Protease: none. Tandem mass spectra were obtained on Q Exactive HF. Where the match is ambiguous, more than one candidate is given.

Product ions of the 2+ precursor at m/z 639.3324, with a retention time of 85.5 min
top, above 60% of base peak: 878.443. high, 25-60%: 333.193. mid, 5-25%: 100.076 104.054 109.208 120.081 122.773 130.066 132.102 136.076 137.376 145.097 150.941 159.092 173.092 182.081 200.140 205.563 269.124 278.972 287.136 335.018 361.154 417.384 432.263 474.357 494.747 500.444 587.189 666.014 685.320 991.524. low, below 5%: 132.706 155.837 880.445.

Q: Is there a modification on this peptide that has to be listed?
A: Nope.

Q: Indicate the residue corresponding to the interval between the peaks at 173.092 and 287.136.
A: Measured gap 114.044 versus residue mass 114.043: a match to asparagine (N).

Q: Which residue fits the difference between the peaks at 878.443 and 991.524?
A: They sit 113.081 apart, and that matches leucine or isoleucine (L/I) (residue mass 113.084).

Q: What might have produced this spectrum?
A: {"ATNICETIVWK": "99%"}

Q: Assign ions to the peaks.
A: a2 at 145.097; W immonium at 159.092; b2 at 173.092; b3-H2O at 269.124; b3 at 287.136; y2 at 333.193; y3 at 432.263; y7 at 878.443; y8 at 991.524

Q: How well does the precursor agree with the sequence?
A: The error is +1.3 ppm relative to the theoretical m/z of 639.3316.

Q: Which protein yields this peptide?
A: Protein transport protein Sec61 subunit alpha isoform 2 (SEC61A2, Q9H9S3), residues 184 to 194; the same sequence is also encoded elsewhere (other genes: 1).